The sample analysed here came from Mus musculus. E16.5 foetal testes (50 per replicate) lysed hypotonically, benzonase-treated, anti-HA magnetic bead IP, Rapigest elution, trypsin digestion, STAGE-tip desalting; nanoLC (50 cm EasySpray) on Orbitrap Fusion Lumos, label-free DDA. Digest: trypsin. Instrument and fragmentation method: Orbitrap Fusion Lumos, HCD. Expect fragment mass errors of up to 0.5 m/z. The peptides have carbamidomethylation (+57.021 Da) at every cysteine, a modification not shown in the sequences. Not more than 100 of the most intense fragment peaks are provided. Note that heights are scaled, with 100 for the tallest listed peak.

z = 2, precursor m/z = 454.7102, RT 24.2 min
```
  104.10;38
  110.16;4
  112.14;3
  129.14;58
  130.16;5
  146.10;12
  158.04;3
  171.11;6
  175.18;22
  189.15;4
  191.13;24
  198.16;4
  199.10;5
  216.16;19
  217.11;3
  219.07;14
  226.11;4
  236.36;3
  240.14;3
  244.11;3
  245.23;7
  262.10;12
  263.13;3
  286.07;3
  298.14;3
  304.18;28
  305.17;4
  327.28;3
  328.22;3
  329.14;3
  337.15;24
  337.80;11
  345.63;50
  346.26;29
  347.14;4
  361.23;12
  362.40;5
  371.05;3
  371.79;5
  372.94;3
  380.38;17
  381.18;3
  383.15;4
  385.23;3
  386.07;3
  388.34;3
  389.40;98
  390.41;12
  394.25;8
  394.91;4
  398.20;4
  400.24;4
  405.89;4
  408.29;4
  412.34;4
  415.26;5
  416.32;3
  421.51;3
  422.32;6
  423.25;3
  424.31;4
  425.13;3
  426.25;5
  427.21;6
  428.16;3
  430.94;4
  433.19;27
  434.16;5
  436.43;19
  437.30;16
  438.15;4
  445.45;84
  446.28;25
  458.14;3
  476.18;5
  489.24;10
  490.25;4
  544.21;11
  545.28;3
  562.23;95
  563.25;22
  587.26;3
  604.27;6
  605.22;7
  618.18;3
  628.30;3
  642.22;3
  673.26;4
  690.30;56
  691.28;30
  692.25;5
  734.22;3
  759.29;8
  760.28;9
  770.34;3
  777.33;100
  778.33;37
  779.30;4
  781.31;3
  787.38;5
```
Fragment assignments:
y1-17 158.04
y1 175.18
a2 191.13
b2 219.07
y2 304.18
y5(2+) 345.63
y6(2+) 389.40
y3 433.19
y3 13C 434.16
p-18(2+) 445.45
b4 476.18
y4-18 544.21
y4 562.23
y4 13C 563.25
b5-18 587.26
b5 605.22
y5-17 673.26
y5 690.30
y5 13C 691.28
b6 734.22
y6 777.33
y6 13C 778.33
Peptide call: MSKEEER (confidence 99%)
Mods: none
Elemental formula: C35H61N11O15S
Taxon: Mus musculus
Precursor neutral mass: 907.406 Da